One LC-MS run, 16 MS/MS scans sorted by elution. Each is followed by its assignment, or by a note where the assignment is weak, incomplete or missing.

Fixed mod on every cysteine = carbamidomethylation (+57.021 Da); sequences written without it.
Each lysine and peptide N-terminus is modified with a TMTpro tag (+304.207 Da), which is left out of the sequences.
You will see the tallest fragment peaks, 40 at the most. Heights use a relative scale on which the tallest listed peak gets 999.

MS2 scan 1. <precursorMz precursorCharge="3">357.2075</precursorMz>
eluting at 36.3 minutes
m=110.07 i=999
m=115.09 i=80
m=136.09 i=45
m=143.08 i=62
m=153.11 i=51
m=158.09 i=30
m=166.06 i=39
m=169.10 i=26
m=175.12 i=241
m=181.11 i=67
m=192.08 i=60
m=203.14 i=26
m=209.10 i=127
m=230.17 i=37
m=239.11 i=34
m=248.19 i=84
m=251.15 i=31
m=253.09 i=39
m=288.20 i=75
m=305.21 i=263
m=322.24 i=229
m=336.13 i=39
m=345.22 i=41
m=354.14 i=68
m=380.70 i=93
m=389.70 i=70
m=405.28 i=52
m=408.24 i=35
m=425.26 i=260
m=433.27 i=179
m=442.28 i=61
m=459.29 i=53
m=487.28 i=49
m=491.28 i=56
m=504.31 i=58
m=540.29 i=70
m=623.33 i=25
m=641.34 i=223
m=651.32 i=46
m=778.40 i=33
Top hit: ADHPAVR
Estimated confidence: 0.90
Explained intensity: 41%; Cleavages seen: 4 of 6; Organism: Homo sapiens
Fragment matches: y1 (175.12); y3 (345.22); y4 (442.28); b2 (491.28); y1-NH3 (158.09); immonium H (110.07); cleaved tag (305.21)
Apparently also in the isolation window: QAAAHTDHLR, charge 4, m/z 356.70; its peaks: y2 (288.20); y3 (425.26); b2 (504.31); y4 (540.29); y5 (641.34); y6 (778.40)

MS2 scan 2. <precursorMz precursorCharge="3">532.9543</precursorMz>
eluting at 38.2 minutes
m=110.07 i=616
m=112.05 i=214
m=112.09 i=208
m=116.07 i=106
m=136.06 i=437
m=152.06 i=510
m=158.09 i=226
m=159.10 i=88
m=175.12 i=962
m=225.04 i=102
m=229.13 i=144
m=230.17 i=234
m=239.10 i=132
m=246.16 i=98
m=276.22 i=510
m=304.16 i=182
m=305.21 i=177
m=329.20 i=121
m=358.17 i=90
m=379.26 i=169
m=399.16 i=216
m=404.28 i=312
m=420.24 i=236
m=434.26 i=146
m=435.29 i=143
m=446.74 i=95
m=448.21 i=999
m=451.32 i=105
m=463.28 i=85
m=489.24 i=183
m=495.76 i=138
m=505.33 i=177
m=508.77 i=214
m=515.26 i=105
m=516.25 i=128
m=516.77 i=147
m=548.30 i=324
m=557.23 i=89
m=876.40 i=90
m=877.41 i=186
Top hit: ENHSSEGTK
Estimated confidence: 0.90
Explained intensity: 16%; Cleavages seen: 3 of 8; Organism: Homo sapiens
Fragment matches: y1 (451.32); b1 (434.26); b2 (548.30); y7-NH3++ (516.77); immonium H (110.07); cleaved tag (305.21)

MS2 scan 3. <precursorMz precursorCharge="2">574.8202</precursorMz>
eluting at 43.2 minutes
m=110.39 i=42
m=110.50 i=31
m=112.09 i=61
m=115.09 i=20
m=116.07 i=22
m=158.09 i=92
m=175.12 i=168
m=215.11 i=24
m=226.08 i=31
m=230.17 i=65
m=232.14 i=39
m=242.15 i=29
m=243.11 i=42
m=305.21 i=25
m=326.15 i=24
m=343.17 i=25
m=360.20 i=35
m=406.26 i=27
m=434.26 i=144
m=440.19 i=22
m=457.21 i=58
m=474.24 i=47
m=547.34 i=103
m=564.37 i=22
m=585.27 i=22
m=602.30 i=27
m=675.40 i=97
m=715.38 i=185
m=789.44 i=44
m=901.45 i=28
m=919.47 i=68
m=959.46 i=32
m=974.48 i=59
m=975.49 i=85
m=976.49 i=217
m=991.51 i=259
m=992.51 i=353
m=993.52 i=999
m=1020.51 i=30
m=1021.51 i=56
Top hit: ELQNQGR
Estimated confidence: 0.99
Explained intensity: 33%; Cleavages seen: 6 of 6
Fragment matches: y1 (175.12); y2 (232.14); y3 (360.20); y4 (474.24); y5 (602.30); y6 (715.38); b1 (434.26); b2 (547.34); b3 (675.40); b4 (789.44); y1-NH3 (158.09); y2-NH3 (215.11); y3-NH3 (343.17); y4-NH3 (457.21); y5-NH3 (585.27); a1 (406.26); immonium R-NH3 (112.09); cleaved tag (305.21)

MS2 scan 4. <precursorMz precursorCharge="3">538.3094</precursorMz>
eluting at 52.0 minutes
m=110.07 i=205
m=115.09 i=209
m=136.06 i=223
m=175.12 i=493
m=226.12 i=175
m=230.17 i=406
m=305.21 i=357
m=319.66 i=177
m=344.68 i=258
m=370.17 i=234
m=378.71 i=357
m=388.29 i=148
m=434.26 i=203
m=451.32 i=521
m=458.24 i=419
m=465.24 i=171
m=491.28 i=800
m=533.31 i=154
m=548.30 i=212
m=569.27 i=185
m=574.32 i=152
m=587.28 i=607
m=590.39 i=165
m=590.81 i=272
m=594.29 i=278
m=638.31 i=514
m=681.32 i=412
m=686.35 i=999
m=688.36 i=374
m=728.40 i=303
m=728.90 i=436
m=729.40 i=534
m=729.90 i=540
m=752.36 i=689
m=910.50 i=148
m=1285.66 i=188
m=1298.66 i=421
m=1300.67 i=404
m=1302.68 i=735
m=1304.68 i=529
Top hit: QDEETVRK
Estimated confidence: 0.90
Explained intensity: 10%; Cleavages seen: 2 of 7; Organism: Homo sapiens
Fragment matches: y1 (451.32); y6++ (533.31); b2 (548.30); y2-NH3 (590.39); cleaved tag (305.21)

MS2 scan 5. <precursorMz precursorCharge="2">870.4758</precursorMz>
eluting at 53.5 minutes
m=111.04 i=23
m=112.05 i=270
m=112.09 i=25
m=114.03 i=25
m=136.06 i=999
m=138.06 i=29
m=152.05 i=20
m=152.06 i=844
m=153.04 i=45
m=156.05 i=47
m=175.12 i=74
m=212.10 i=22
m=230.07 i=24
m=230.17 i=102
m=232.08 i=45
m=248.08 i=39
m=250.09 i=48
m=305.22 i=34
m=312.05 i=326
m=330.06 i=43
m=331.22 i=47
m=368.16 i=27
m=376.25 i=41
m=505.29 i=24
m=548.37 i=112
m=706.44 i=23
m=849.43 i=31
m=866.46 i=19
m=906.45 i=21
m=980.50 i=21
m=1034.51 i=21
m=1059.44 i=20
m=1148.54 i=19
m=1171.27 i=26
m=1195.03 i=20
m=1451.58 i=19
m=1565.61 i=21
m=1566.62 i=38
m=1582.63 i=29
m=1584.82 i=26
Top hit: AENTEGQGTPK
Estimated confidence: 0.90
Explained intensity: 8%; Cleavages seen: 6 of 10; Organism: Homo sapiens
Fragment matches: y2 (548.37); y4 (706.44); b1 (376.25); b2 (505.29); b5 (849.43); b6 (906.45); b7 (1034.51); cleaved tag (305.22)

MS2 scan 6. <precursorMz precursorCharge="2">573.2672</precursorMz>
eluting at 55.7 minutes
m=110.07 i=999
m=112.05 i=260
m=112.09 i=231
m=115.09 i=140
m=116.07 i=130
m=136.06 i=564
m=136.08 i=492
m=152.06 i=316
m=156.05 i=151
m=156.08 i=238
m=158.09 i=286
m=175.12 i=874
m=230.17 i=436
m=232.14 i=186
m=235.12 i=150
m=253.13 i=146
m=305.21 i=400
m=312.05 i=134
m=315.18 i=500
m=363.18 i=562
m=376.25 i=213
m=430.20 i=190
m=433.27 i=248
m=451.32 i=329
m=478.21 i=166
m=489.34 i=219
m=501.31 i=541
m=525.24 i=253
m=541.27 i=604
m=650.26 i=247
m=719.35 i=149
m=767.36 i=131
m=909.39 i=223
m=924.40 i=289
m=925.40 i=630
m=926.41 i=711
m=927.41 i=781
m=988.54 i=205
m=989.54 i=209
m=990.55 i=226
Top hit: TM[Oxidation]DDMGR
Estimated confidence: 0.95
Explained intensity: 25%; Cleavages seen: 4 of 6; Organism: Homo sapiens
Fragment matches: y1 (175.12); y2 (232.14); y3 (363.18); y4 (478.21); y1-NH3 (158.09); b4-CH4SO (719.35); precursor-CH4SO++ (541.27); immonium R-NH3 (112.09); cleaved tag (305.21)

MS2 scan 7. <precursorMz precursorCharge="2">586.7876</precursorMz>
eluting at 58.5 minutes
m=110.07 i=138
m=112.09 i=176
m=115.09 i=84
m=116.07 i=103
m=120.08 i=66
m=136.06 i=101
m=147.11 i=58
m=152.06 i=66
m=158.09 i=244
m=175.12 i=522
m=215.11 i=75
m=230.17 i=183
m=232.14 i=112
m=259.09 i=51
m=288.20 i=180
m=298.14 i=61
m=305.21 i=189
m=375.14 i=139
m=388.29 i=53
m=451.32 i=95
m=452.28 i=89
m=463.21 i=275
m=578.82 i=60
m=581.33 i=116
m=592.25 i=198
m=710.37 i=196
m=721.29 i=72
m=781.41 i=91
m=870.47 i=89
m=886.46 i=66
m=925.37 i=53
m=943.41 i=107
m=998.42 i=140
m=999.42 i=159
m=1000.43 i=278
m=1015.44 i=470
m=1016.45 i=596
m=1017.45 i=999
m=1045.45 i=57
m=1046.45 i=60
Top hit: FEEACGR
Estimated confidence: 0.99
Explained intensity: 37%; Cleavages seen: 6 of 6; Organism: Homo sapiens
Fragment matches: y1 (175.12); y2 (232.14); y4 (463.21); y5 (592.25); y6 (721.29); b1 (452.28); b2 (581.33); b3 (710.37); b4 (781.41); y1-NH3 (158.09); y2-NH3 (215.11); y3-NH3 (375.14); immonium R-NH3 (112.09); immonium F (120.08); cleaved tag (305.21)

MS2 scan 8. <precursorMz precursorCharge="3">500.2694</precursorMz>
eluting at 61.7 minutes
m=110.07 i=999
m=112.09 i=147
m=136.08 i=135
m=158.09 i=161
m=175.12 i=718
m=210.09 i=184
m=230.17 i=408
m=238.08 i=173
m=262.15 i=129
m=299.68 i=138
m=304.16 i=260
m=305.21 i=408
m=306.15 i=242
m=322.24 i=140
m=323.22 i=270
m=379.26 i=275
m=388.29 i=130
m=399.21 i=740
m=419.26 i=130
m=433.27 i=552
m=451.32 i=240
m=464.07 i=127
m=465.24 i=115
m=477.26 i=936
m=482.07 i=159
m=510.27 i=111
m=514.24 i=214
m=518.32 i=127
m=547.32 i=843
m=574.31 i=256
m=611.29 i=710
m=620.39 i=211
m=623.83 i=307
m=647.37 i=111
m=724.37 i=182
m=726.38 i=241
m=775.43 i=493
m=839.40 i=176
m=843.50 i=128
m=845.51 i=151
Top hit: QNLDLPDHSR
Estimated confidence: 0.99
Explained intensity: 55%; Cleavages seen: 9 of 9; Organism: Homo sapiens
Fragment matches: y1 (175.12); y2 (262.15); y3 (399.21); y4 (514.24); y5 (611.29); y5++ (306.15); y6 (724.37); y7 (839.40); b1 (433.27); b2 (547.32); b4 (775.43); y1-NH3 (158.09); immonium H (110.07); immonium R-NH3 (112.09); cleaved tag (305.21)

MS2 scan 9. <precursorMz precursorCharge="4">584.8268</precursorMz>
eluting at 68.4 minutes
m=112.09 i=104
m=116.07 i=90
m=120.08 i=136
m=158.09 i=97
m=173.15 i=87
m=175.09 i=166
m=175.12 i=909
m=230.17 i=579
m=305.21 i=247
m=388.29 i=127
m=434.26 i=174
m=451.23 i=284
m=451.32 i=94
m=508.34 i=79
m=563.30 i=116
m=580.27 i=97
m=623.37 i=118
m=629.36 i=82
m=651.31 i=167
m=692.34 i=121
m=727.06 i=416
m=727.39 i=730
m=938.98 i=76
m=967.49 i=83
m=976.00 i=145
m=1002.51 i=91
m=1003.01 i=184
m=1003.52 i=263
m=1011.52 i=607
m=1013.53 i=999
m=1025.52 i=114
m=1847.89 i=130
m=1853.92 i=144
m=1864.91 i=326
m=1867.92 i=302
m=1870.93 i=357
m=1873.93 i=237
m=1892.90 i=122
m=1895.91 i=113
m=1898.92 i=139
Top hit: EEEEKKAEFER
Estimated confidence: 0.99
Explained intensity: 27%; Cleavages seen: 7 of 10; Organism: Homo sapiens
Fragment matches: y1 (175.12); y3 (451.23); y4 (580.27); y5 (651.31); b1 (434.26); b2 (563.30); b3 (692.34); b8+++ (629.36); y1-NH3 (158.09); immonium R-NH3 (112.09); immonium F (120.08); cleaved tag (305.21)

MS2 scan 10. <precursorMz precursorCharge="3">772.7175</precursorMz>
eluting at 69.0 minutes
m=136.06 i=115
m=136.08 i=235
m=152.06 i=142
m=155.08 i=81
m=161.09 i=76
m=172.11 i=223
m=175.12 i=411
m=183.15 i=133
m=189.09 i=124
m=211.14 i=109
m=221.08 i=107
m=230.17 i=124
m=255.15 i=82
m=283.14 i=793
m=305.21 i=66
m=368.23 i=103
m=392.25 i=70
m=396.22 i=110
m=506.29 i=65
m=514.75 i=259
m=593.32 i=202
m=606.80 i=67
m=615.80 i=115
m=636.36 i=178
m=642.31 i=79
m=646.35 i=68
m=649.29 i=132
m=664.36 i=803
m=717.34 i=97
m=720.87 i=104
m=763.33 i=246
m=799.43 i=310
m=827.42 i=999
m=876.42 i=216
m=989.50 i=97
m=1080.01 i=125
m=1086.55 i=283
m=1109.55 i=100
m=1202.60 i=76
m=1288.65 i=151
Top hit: DRYSSDTTPLLNGSSQDR
Estimated confidence: 0.90
Explained intensity: 31%; Cleavages seen: 7 of 17; Organism: Homo sapiens
Fragment matches: y1 (175.12); y6 (649.29); y7 (763.33); y8 (876.42); y9 (989.50); y10 (1086.55); y12 (1288.65); b6++ (514.75); b8++ (615.80); b10++ (720.87); b8-H2O++ (606.80); a1 (392.25); immonium Y (136.08); cleaved tag (305.21)

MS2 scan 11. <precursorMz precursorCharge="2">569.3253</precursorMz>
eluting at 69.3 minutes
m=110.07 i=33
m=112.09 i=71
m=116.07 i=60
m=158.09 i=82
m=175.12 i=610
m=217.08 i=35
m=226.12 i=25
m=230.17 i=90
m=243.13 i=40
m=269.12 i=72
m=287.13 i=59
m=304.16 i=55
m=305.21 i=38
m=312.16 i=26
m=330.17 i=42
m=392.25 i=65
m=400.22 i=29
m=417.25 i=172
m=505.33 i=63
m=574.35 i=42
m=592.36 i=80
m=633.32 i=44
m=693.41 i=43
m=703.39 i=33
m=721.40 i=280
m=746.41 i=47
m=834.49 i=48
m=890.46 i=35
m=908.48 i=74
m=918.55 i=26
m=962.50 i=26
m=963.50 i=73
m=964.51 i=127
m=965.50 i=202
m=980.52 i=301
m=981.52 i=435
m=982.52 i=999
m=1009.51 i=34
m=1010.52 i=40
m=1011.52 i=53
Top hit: SLSEIER
Estimated confidence: 0.55
Not ruled out: SLSELER (prob. 0.45)
The I/L forms fit the peaks equally well.
Fragment matches (top candidate): y1 (175.12); y2 (304.16); y3 (417.25); y5 (633.32); y6 (746.41); b1 (392.25); b2 (505.33); b3 (592.36); b4 (721.40); b5 (834.49); y1-NH3 (158.09); y2-NH3 (287.13); y3-NH3 (400.22); b3-H2O (574.35); b4-H2O (703.39); a4 (693.41); int(LSE-H2O) (312.16); int(LSE) (330.17); immonium R-NH3 (112.09); cleaved tag (305.21)

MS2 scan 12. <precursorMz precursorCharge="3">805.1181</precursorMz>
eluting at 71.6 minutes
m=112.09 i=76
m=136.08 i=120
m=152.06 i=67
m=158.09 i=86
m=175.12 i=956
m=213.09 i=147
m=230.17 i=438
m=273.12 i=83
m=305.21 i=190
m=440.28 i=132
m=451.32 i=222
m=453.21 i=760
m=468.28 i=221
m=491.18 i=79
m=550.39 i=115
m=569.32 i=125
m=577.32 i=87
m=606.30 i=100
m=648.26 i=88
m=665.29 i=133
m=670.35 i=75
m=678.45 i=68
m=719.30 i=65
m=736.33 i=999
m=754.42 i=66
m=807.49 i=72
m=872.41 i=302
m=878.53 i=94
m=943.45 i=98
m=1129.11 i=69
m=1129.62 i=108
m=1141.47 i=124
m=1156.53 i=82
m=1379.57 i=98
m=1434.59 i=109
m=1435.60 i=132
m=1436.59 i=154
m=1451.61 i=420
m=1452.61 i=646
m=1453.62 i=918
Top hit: GEDKDEGPVAEQVK
Estimated confidence: 0.90
Explained intensity: 11%; Cleavages seen: 8 of 13; Organism: Homo sapiens
Fragment matches: y1 (451.32); y2 (550.39); y3 (678.45); y4 (807.49); y5 (878.53); b3 (606.30); b5++ (577.32); b7++ (670.35); cleaved tag (305.21)
Apparently also in the isolation window: YTMGDAPDYDR, charge 2, m/z 804.37; its peaks: y1 (175.12); y3 (453.21); b2 (569.32); y5 (665.29); y6 (736.33); b5 (872.41); b6 (943.45)

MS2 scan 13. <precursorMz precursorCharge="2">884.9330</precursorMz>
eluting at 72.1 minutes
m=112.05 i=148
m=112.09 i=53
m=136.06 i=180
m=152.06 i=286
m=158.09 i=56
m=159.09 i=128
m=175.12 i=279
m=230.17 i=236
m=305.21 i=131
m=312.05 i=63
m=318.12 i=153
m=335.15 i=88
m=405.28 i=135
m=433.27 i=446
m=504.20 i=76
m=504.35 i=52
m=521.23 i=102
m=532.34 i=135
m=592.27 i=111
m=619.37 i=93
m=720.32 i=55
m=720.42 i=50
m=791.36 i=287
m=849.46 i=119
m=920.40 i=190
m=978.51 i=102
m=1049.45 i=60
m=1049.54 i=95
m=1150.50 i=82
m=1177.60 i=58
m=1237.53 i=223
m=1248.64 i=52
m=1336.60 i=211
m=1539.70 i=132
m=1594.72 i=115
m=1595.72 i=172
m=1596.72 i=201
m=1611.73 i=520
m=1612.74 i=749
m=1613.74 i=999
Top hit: QVSTEEAQAWCR
Estimated confidence: 0.99
Explained intensity: 49%; Cleavages seen: 11 of 11; Organism: Homo sapiens
Fragment matches: y1 (175.12); y2 (335.15); y3 (521.23); y4 (592.27); y5 (720.32); y6 (791.36); y7 (920.40); y8 (1049.45); y9 (1150.50); y10 (1237.53); y11 (1336.60); b1 (433.27); b2 (532.34); b3 (619.37); b4 (720.42); b5 (849.46); b6 (978.51); b7 (1049.54); b8 (1177.60); b9 (1248.64); y1-NH3 (158.09); y2-NH3 (318.12); y3-NH3 (504.20); a1 (405.28); a2 (504.35); immonium R-NH3 (112.09); immonium W (159.09); cleaved tag (305.21)

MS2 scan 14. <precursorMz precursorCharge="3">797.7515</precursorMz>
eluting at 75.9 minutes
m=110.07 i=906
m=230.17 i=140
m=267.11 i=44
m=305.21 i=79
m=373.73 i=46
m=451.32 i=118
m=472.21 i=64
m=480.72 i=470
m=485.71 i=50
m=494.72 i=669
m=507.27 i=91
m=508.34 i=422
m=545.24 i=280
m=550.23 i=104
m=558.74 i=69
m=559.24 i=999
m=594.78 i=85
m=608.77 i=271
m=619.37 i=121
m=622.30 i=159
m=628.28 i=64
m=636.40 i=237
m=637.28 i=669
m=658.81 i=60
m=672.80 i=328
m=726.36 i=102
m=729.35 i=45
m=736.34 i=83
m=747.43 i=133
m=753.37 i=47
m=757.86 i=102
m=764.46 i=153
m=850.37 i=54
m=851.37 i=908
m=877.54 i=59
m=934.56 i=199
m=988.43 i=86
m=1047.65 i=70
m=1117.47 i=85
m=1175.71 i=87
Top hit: SDDNDHEVGALGLQQGK
Estimated confidence: 0.99
Explained intensity: 84%; Cleavages seen: 15 of 16; Organism: Homo sapiens
Fragment matches: y1 (451.32); y2 (508.34); y3 (636.40); y4 (764.46); y5 (877.54); y6 (934.56); y7 (1047.65); y9 (1175.71); b2 (507.27); b3 (622.30); b4 (736.34); b5 (851.37); b6 (988.43); b6++ (494.72); b7 (1117.47); b7++ (559.24); b8++ (608.77); b9++ (637.28); b10++ (672.80); b11++ (729.35); b12++ (757.86); y3-NH3 (619.37); y4-NH3 (747.43); b6-H2O++ (485.71); b7-H2O++ (550.23); b9-H2O++ (628.28); int(HE) (267.11); immonium H (110.07); cleaved tag (305.21)

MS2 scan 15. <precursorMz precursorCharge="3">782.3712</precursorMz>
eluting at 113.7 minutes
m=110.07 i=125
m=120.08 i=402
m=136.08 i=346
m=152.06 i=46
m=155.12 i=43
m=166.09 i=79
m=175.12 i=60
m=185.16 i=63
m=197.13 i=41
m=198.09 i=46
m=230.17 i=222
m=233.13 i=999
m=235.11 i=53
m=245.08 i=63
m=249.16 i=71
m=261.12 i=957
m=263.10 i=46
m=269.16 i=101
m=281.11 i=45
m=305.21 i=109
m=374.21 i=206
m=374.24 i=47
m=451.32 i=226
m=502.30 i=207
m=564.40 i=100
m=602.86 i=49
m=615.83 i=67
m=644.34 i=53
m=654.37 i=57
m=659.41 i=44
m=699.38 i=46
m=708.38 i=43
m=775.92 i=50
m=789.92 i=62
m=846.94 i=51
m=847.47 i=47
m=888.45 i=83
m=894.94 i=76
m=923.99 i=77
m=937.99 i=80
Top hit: RVWGSPGGEGTGDLDEFDF
Estimated confidence: 0.90
Explained intensity: 16%; Cleavages seen: 5 of 18; Organism: Homo sapiens
Fragment matches: y1 (166.09); y2 (281.11); b9++ (615.83); b10++ (644.34); b15++ (894.94); y2-H2O (263.10); immonium F (120.08); cleaved tag (305.21)

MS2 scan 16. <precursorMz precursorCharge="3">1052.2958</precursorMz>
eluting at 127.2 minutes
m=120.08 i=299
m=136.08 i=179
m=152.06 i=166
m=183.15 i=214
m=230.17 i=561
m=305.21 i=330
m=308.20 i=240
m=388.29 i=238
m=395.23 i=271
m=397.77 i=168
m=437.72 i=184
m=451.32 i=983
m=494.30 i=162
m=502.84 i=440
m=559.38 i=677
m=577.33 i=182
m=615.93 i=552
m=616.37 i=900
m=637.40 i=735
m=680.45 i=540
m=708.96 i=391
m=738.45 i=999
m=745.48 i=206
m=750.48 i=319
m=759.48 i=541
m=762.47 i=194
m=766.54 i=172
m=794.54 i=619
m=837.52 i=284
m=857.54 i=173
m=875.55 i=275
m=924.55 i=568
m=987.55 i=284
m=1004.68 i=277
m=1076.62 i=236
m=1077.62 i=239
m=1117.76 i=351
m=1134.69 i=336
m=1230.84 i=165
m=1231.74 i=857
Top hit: GKPLILEGTFTGTPPISVTWK
Estimated confidence: 0.99
Explained intensity: 79%; Cleavages seen: 14 of 20; Organism: Homo sapiens
Fragment matches: y1 (451.32); y2 (637.40); y3 (738.45); y4 (837.52); y5 (924.55); y7 (1134.69); y8 (1231.74); y8++ (616.37); b2 (794.54); b2++ (397.77); b4 (1004.68); b4++ (502.84); b5 (1117.76); b5++ (559.38); b6 (1230.84); b6++ (615.93); b7++ (680.45); b8++ (708.96); b9++ (759.48); b9-H2O++ (750.48); a2 (766.54); int(PPI) (308.20); int(PPIS) (395.23); int(PPISV) (494.30); immonium F (120.08); cleaved tag (305.21)

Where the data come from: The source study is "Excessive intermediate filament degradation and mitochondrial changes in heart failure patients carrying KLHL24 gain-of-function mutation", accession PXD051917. Sample origin: Homo sapiens. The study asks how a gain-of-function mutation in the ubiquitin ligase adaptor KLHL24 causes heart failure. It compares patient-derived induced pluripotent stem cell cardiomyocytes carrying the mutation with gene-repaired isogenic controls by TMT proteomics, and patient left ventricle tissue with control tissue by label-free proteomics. Proteolysis: trypsin. Measured on Orbitrap Exploris 480 (HCD).